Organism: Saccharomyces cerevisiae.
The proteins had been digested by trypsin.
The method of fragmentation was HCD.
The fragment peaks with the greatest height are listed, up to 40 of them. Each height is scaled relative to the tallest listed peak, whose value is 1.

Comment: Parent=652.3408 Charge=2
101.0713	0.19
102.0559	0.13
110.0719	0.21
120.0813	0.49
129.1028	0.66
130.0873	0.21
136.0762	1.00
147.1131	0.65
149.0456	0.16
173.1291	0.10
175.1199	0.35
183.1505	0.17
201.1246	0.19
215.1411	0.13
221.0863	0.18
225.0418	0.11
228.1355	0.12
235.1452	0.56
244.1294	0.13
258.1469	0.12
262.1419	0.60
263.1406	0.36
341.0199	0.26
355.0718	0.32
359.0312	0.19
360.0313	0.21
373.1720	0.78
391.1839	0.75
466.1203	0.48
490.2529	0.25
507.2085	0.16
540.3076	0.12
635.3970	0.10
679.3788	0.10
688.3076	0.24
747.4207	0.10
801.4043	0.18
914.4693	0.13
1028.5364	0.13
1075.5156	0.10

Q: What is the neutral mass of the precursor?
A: Computed: 1302.667 Da. Method: (m/z − 1.00728) × 2.

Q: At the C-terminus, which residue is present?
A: K, that is, lysine.

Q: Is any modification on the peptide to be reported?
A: No, none.

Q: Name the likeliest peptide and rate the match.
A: {"TRWEDLINEK": "almost certain, 99%"}

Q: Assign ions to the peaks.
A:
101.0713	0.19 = n/a
102.0559	0.13 = Imm-E
110.0719	0.21 = n/a
120.0813	0.49 = n/a
129.1028	0.66 = y1-H2O
130.0873	0.21 = y1-NH3
136.0762	1.00 = n/a
147.1131	0.65 = y1
149.0456	0.16 = n/a
173.1291	0.10 = n/a
175.1199	0.35 = n/a
183.1505	0.17 = n/a
201.1246	0.19 = n/a
215.1411	0.13 = n/a
221.0863	0.18 = n/a
225.0418	0.11 = n/a
228.1355	0.12 = n/a
235.1452	0.56 = n/a
244.1294	0.13 = n/a
258.1469	0.12 = y2-H2O
262.1419	0.60 = n/a
263.1406	0.36 = n/a
341.0199	0.26 = n/a
355.0718	0.32 = n/a
359.0312	0.19 = n/a
360.0313	0.21 = n/a
373.1720	0.78 = y3-NH3
391.1839	0.75 = n/a
466.1203	0.48 = n/a
490.2529	0.25 = n/a
507.2085	0.16 = n/a
540.3076	0.12 = n/a
635.3970	0.10 = n/a
679.3788	0.10 = n/a
688.3076	0.24 = b5
747.4207	0.10 = n/a
801.4043	0.18 = b6
914.4693	0.13 = b7
1028.5364	0.13 = b8
1075.5156	0.10 = n/a

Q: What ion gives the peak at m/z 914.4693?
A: That peak, m/z 914.4693, is b7: the first 7 residues (TRWEDLI), charge 1+.

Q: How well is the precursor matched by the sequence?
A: The calculated m/z equals 652.3357; accordingly, the error equals +7.8 ppm.

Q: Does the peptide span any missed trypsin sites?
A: The count is 1, after R2.

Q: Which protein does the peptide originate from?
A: Asparagine--tRNA ligase, mitochondrial (SLM5, P25345), residues 318 to 327.